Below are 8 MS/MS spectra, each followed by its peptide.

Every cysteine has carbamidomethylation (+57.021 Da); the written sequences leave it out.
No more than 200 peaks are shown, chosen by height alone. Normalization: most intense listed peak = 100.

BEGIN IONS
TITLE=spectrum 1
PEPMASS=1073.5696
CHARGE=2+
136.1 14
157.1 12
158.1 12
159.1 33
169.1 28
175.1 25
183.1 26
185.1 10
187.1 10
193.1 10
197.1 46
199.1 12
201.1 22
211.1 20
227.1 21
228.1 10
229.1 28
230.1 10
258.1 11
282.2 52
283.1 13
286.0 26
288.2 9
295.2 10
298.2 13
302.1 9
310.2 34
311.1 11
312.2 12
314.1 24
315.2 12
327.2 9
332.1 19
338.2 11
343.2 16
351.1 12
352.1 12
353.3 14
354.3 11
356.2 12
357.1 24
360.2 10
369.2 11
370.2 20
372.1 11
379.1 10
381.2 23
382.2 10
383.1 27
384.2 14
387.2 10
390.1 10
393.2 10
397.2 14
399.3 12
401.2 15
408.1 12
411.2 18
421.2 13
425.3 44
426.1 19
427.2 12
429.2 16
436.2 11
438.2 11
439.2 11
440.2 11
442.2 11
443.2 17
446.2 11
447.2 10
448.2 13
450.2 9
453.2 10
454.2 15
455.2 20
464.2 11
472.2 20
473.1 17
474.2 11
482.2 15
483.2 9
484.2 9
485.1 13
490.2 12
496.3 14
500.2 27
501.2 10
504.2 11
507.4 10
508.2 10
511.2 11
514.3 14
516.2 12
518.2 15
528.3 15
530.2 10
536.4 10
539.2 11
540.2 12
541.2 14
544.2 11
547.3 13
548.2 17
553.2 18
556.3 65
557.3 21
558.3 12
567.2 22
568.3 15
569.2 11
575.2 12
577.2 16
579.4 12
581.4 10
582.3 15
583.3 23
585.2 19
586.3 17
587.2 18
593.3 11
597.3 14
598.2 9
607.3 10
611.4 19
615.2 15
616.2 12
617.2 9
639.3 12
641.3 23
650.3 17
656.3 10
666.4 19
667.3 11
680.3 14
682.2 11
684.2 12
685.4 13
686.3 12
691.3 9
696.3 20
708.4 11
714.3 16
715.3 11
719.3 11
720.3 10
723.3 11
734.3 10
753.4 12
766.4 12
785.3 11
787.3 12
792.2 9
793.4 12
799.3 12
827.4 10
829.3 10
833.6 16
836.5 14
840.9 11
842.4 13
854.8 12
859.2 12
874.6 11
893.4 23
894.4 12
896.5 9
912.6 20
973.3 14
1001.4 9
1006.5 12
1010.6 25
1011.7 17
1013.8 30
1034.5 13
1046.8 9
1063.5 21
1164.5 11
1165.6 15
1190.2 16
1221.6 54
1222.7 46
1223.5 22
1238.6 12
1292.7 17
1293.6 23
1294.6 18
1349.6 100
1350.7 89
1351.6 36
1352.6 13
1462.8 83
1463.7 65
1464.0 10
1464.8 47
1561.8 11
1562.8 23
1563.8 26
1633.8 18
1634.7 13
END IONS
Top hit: SDTPIAVIGAGTGLGQCFLIR (high, 99%)
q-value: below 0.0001
Taxon: Trichodesmium erythraeum
Ions assigned: y(1) or a(2) (175.1), b(3)-H2O (286.0), y(2) (288.2), y(3) or b(4) (401.2), b(5)-H2O (496.3), b(5) (514.3), y(4) (548.2), b(6)-H2O (567.2), b(6) (585.2), a(7) (656.3), b(7)-H2O (666.4), b(7) (684.2), y(5) (708.4), y(6) or b(9)-H2O (836.5), y(7) (893.4), y(7) 13C (894.4), y(8) (1006.5), y(9) (1063.5), y(10) (1164.5), y(11) (1221.6), y(11) 13C (1222.7), y(12) or b(15)-H2O (1292.7), y(13) (1349.6), y(13) 13C (1350.7), y(14) (1462.8), y(14) 13C (1463.7), y(15) (1561.8)

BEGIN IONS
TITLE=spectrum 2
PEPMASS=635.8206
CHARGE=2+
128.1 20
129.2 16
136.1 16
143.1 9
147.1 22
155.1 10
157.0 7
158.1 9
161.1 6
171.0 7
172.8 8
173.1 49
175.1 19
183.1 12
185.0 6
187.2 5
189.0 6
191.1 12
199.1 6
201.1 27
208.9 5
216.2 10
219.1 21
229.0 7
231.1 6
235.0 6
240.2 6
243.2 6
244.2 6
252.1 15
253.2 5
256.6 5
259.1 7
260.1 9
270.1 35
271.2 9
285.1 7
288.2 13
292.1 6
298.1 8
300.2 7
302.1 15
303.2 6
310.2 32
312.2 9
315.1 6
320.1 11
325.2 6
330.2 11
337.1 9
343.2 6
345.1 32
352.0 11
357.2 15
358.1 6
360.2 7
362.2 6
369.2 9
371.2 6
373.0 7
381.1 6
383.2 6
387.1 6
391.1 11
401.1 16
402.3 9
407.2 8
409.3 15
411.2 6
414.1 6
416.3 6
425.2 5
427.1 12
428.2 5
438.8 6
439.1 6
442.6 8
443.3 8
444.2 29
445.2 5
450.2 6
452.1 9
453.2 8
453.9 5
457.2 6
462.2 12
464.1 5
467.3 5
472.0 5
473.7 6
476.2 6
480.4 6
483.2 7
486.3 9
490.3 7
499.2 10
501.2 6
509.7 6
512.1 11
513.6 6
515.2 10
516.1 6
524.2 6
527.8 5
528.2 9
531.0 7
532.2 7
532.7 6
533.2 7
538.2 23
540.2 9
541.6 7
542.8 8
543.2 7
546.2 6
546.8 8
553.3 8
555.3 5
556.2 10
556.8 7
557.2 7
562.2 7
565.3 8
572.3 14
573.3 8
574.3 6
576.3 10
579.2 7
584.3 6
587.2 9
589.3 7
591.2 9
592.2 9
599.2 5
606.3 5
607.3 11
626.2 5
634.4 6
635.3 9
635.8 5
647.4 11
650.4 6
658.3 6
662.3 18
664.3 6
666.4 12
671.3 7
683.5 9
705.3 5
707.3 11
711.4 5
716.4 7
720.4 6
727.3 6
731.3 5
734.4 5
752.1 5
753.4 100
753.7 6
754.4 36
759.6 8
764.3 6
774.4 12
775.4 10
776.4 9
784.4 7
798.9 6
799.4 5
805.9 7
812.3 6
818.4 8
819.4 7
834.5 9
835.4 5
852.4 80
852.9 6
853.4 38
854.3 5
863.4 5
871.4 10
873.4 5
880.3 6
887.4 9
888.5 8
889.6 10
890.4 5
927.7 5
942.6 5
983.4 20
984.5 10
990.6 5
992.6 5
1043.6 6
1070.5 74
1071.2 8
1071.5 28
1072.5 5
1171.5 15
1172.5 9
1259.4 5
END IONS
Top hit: VTSMVSQEVYK (high, 99%)
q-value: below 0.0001
Taxon: Trichodesmium erythraeum
Ions assigned: Imm-Y (136.1), y(1) (147.1), a(2) (173.1), b(2)-H2O (183.1), b(2) (201.1), a(3) (260.1), b(3)-H2O (270.1), b(3) (288.2), y(2)-H2O (292.1), y(2) (310.2), a(4) or y(3)-H2O (391.1), b(4)-H2O (401.1), y(3) (409.3), y(4) (538.2), y(5) (666.4), y(6) (753.4), y(7) (852.4), y(8) (983.4), y(8) 13C (984.5), y(9) (1070.5), y(10) (1171.5), y(10) 13C (1172.5)

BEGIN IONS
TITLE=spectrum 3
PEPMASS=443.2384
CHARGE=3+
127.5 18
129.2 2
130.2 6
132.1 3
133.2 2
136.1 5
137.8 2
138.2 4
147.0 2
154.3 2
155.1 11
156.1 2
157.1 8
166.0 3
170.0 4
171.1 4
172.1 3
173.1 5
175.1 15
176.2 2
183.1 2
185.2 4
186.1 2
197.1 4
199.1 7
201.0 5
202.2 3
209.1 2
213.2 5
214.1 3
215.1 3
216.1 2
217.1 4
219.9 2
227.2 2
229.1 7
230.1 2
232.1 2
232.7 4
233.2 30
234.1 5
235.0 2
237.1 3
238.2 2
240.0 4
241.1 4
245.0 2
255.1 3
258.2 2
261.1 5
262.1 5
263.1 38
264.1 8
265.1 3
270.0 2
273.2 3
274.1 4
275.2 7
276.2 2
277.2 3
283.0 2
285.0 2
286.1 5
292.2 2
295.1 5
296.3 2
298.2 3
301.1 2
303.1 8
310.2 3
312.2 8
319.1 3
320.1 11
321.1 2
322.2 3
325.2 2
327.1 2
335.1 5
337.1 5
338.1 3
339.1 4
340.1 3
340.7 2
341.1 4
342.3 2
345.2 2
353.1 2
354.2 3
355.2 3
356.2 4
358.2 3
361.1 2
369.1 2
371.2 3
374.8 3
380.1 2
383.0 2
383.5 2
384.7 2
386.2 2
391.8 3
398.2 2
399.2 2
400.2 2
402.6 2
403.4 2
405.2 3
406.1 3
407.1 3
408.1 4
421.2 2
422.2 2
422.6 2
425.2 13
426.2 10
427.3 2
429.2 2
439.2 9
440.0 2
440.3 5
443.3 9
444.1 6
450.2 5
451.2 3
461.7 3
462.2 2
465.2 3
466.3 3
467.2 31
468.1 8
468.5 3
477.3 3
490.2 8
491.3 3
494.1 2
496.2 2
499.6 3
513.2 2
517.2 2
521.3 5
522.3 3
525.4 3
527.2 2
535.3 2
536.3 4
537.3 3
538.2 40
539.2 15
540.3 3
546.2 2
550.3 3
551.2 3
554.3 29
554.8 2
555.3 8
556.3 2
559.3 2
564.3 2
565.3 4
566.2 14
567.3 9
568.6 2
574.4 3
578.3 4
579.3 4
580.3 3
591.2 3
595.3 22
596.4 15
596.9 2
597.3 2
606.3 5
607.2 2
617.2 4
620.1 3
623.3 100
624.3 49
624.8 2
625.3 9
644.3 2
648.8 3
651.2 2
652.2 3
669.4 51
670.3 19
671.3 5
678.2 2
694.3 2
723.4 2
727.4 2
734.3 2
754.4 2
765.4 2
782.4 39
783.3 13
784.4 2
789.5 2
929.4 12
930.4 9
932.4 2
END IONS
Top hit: GDILFIDEIHR (high, 99%)
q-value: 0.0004
Taxon: Trichodesmium erythraeum
Ions assigned: b(2)-H2O (155.1), b(2) (173.1), y(1) (175.1), y(2) (312.2), y(3) (425.2), y(4) (554.3), y(5) (669.4), y(5) 13C (670.3), y(6) (782.4), y(6) 13C (783.3), y(7) (929.4)

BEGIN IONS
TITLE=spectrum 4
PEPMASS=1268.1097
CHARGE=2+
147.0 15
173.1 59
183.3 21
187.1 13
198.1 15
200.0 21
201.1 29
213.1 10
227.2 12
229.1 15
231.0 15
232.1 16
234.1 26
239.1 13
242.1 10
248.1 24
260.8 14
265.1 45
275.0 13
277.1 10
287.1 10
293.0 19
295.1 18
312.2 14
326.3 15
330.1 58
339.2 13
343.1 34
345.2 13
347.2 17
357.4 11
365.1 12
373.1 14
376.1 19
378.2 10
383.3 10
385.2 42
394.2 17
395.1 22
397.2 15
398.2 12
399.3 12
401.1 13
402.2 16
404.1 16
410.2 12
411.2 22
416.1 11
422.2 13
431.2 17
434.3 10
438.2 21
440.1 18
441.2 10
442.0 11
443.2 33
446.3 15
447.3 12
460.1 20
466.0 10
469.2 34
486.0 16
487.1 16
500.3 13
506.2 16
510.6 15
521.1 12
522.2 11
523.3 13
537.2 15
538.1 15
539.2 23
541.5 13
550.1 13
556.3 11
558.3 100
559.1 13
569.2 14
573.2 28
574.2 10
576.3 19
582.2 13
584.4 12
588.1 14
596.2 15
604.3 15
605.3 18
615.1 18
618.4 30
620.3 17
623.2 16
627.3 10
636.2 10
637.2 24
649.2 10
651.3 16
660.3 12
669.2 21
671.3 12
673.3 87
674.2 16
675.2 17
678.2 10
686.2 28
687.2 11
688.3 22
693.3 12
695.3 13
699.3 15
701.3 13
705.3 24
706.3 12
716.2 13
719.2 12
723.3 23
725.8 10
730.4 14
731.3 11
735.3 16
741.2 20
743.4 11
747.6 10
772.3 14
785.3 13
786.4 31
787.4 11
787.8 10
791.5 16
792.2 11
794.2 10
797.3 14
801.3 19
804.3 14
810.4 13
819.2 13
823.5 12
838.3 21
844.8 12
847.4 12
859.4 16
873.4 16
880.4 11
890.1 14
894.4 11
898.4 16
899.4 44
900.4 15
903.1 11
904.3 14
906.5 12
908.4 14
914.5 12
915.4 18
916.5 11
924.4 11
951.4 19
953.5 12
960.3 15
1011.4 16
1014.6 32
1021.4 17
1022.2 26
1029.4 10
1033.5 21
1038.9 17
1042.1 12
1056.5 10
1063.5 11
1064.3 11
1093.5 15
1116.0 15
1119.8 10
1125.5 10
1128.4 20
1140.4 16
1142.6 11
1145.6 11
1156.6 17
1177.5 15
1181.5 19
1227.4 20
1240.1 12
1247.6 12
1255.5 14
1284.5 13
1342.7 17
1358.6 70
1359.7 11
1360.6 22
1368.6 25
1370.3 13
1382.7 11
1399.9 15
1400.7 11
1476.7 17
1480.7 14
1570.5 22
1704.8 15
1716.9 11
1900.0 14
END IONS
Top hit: TVEYETLNNISQEDLIDFYTK (high, 99%)
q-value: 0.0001
Taxon: Trichodesmium erythraeum
Ions assigned: y(1) (147.0), a(2) (173.1), b(2) (201.1), y(2) (248.1), b(3)-H2O (312.2), b(3) (330.1), y(3) (411.2), y(4) (558.3), y(4) 13C (559.1), b(5)-H2O (604.3), y(5) (673.3), y(5) 13C (674.2), a(6) (695.3), b(6)-H2O (705.3), b(6)-H2O 13C (706.3), b(6) (723.3), y(6) (786.4), y(6) 13C (787.4), y(7) (899.4), y(7) 13C (900.4), y(8) (1014.6), y(9)-H2O (1125.5), b(10) (1177.5), y(11) (1358.6), y(11) 13C (1359.7)

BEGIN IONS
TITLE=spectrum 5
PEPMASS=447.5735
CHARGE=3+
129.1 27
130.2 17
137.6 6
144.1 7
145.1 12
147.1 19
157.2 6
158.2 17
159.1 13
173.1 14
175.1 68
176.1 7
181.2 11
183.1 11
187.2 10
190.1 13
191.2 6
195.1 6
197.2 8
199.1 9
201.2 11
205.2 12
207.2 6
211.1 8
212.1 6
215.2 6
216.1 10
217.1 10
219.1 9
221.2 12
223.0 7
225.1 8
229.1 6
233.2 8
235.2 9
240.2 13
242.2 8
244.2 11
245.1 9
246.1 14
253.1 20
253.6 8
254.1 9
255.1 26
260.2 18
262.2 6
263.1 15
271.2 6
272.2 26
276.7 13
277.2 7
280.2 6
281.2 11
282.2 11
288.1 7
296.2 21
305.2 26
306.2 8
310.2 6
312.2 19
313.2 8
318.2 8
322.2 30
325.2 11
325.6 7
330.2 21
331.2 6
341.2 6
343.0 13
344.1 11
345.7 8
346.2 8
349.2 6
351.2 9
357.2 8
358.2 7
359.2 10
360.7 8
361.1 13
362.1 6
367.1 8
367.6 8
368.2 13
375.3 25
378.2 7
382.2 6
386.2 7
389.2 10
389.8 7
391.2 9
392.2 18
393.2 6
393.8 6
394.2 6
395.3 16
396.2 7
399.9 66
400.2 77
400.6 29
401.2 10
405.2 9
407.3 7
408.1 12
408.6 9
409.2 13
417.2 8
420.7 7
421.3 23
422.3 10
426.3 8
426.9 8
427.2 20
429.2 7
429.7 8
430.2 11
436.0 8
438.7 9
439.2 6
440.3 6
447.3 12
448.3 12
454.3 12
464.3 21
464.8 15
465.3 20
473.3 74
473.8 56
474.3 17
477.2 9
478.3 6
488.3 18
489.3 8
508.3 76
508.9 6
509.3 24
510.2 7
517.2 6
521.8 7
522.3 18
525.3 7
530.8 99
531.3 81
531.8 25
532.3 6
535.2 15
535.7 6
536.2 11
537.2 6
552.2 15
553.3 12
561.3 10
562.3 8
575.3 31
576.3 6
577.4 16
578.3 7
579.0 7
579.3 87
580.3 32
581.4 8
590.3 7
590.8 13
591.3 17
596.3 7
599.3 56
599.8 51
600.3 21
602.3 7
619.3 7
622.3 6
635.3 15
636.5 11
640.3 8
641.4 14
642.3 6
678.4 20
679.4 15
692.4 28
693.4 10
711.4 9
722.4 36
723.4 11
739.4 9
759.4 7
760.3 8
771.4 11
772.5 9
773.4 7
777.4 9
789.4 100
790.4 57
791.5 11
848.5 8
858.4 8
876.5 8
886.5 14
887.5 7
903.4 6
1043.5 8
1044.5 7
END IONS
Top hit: (+42.01)-THDRPLASVFR (high, 99%)
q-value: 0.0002
Ions assigned: b(1) (144.1), y(1) (175.1), b(2)-H2O (263.1), b(2) or y(5)-H2O++ (281.2), y(2)-NH3 (305.2), y(2) (322.2), b(5)++ (325.2), a(3) (368.2), b(3)-H2O (378.2), y(7)++ (395.3), y(10)+++ (400.2), b(7)++ (417.2), y(3) (421.3), y(8)++ (473.3), y(4) (508.3), y(9)++ (530.8), b(4)-NH3 (535.2), b(4) (552.2), y(5) (579.3), y(5) 13C (580.3), y(10)++ (599.3), y(6) (692.4), y(6) 13C (693.4), y(7) (789.4), y(7) 13C (790.4)

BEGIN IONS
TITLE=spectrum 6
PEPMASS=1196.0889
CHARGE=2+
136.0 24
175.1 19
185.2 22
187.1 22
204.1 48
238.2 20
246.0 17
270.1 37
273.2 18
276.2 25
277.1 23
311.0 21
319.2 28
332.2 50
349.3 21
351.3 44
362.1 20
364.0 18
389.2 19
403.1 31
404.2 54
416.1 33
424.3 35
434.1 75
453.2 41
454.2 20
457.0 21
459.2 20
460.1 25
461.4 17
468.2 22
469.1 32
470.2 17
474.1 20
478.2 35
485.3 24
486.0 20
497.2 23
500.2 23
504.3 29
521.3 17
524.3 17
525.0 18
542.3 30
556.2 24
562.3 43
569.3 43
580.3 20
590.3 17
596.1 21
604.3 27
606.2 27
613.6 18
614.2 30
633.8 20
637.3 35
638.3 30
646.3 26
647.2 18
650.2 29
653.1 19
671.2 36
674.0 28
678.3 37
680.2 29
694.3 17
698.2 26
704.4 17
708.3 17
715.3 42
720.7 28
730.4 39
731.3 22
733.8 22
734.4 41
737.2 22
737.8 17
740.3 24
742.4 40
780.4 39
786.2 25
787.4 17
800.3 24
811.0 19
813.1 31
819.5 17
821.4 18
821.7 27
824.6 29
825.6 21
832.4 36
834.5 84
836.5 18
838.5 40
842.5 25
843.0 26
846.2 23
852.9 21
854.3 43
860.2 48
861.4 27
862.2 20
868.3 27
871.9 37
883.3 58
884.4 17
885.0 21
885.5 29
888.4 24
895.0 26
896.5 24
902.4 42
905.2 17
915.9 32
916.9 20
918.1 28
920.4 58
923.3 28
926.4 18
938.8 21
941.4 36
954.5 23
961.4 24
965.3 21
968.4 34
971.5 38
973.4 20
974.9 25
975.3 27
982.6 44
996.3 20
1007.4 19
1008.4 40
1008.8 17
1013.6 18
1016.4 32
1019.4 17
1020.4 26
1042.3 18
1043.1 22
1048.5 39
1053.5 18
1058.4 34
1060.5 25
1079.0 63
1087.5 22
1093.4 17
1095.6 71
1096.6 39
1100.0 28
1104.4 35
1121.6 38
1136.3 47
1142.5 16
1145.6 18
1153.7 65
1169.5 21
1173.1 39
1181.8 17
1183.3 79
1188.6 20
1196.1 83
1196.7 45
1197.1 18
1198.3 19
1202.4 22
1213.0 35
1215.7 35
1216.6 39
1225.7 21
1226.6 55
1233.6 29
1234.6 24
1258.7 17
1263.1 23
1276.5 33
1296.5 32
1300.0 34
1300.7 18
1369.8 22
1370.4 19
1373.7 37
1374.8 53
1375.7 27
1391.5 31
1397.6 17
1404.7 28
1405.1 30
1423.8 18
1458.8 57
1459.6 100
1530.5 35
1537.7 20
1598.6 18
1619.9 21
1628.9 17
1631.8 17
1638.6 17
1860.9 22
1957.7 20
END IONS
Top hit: LRQDLNLEIYDEGGELVDDGK (high, 99%)
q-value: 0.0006
Taxon: Trichodesmium erythraeum
Ions assigned: Imm-Y (136.0), y(2)-NH3 (187.1), y(2) (204.1), b(2) (270.1), y(3) (319.2), y(4) (434.1), a(4) (485.3), y(6) (646.3), b(6) (740.3), y(8) (832.4), b(7)-NH3 (836.5), y(16)++ (883.3), a(8) (954.5), b(8) (982.6), b(9) (1095.6), b(9) 13C (1096.6), b(10) (1258.7), y(12) (1296.5), b(11) (1373.7)

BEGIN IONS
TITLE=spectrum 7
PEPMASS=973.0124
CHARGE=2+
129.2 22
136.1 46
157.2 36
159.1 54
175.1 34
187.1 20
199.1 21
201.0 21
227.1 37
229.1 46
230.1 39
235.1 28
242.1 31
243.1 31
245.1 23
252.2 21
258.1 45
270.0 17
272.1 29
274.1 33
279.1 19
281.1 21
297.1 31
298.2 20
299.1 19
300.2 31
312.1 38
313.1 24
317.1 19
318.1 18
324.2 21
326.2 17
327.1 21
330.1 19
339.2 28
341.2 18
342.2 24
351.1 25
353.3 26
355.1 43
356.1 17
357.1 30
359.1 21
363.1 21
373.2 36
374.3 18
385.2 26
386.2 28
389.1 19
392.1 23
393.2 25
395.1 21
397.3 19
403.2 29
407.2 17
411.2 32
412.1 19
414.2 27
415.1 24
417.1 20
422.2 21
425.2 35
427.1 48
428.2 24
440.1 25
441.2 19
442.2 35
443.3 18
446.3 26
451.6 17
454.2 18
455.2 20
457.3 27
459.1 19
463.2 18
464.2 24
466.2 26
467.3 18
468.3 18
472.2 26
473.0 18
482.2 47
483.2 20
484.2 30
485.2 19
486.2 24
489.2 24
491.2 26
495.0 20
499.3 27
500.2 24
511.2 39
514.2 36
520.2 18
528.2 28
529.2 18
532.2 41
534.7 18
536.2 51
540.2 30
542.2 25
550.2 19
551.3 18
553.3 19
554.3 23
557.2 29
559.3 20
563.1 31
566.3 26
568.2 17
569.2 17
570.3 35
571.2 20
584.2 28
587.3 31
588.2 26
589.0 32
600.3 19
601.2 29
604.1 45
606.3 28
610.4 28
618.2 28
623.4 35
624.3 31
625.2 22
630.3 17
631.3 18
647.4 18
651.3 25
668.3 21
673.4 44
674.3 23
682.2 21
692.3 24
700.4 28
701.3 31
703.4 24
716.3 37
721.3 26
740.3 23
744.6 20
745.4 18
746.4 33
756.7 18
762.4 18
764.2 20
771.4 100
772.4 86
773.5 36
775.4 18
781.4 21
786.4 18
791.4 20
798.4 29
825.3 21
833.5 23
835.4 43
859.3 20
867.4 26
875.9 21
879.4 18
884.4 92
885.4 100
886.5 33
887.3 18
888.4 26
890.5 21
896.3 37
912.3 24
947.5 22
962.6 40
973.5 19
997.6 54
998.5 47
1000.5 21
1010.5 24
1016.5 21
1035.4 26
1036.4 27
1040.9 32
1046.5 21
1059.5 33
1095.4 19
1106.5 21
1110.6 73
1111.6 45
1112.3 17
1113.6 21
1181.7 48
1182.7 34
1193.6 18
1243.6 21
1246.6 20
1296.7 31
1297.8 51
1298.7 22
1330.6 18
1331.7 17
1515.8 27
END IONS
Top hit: LDAGEYDALILAFAGLHR (high, 99%)
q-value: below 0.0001
Taxon: Trichodesmium erythraeum
Ions assigned: Imm-Y (136.1), y(1) (175.1), a(2) (201.0), b(2) (229.1), a(3) (272.1), b(3) (300.2), y(2) (312.1), b(4)-H2O (339.2), b(4) (357.1), y(3)-H2O (407.2), y(3) (425.2), y(4)-H2O (464.2), y(4) (482.2), y(4) 13C (483.2), b(5) (486.2), y(5) (553.3), b(6)-H2O (631.3), y(6) (700.4), b(7) (764.2), y(7) (771.4), b(8) (835.4), y(8) (884.4), y(9) (997.6), y(10) (1110.6), y(10) 13C (1111.6), y(11) (1181.7), y(11) 13C (1182.7), y(12) (1296.7)

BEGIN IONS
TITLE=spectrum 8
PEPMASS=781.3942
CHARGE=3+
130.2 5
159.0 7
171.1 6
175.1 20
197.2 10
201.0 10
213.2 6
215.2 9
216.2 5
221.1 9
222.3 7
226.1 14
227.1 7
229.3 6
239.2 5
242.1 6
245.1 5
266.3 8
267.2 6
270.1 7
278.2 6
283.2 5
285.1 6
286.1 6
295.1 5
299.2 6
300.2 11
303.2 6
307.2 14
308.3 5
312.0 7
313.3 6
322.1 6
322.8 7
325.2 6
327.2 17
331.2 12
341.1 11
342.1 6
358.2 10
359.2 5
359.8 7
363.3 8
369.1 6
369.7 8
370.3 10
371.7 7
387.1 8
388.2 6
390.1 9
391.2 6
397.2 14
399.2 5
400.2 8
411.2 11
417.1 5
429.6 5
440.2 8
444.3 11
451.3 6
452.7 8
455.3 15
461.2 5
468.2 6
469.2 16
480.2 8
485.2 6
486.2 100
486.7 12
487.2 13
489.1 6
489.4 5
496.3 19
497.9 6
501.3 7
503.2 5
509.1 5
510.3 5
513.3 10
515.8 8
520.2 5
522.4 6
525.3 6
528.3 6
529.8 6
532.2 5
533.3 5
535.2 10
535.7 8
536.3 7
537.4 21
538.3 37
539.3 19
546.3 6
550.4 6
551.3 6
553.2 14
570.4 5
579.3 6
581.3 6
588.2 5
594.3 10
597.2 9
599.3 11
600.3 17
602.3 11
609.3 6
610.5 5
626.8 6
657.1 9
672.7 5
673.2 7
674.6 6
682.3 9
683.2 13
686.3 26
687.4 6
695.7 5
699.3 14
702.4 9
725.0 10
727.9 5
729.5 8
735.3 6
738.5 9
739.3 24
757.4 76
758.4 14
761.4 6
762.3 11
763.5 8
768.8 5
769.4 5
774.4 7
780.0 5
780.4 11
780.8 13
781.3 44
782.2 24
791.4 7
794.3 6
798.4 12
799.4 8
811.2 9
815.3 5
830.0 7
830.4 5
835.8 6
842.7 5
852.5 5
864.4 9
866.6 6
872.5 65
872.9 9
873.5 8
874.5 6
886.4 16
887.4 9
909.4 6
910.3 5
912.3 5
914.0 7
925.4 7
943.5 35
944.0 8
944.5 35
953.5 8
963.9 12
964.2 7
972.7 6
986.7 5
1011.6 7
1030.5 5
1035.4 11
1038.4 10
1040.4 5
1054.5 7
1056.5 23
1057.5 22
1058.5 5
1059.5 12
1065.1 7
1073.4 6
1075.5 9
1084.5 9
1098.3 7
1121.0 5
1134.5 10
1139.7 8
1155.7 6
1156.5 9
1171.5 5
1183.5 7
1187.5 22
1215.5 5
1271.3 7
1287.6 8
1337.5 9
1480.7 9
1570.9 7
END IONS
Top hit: TNSPIWVMEEVIADASIPVDR (high, 99%)
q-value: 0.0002
Taxon: Trichodesmium erythraeum
Ions assigned: Imm-W (159.0), y(1) (175.1), b(3)-H2O (285.1), y(5)++ (300.2), b(3) (303.2), b(4) (400.2), y(4)-H2O (468.2), y(4)-NH3 (469.2), y(4) (486.2), b(5)-NH3 (496.3), b(5) (513.3), b(10)++ (594.3), y(5) (599.3), b(6)-NH3 (682.3), y(6) (686.3), y(6) 13C (687.4), b(6) (699.3), y(7) (757.4), y(7) 13C (758.4), b(7) (798.4), y(8) (872.5), b(16)++ (872.9), y(9)-H2O (925.4), y(9) (943.5), y(10) (1056.5), b(20)++ (1084.5), y(20)++ (1121.0), b(10) (1187.5)

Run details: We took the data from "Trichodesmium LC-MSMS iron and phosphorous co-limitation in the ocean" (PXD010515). The biological material was derived from Trichodesmium erythraeum IMS101. Sample details: strain: IMS101. Digestion: trypsin. These spectra were measured on Orbitrap Fusion. Fragment m/z values are accurate only to about 0.5.